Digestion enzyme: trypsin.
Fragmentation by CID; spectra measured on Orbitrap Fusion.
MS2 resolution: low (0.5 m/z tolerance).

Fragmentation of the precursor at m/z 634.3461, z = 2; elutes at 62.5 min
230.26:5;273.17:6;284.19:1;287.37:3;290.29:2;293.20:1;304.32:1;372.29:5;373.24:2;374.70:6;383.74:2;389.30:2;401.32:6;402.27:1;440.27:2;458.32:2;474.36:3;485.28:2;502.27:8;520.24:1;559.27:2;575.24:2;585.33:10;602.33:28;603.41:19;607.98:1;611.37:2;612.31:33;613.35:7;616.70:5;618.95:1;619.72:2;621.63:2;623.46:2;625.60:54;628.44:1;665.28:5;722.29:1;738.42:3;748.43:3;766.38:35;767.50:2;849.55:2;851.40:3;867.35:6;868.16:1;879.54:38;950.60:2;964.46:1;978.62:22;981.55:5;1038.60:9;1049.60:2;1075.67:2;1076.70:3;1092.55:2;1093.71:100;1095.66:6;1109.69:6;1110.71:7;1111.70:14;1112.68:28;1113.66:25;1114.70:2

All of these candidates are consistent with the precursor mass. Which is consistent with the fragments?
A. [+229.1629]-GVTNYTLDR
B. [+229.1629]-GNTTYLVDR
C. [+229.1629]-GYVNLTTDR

B; [+229.1629]-GNTTYLVDR. Number of matched b and y ions: 5 for A, 14 for B and 5 for C.

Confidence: 99%
Assignments: 1093.71 is b8; 625.60 is precursor-18(2+); 879.54 is b6; 766.38 is y6; 978.62 is b7; 585.33 is b4-18; 273.17 is y2-17; 401.32 is b2; 867.35 is y7; 372.29 is y3-17; 665.28 is y5; 981.55 is y8; 287.37 is b1; 851.40 is a6; 474.36 is a3; 738.42 is a5; 1076.70 is b8-17; 290.29 is y2; 767.50 is y6+i; 868.16 is y7+i; 402.27 is b2+i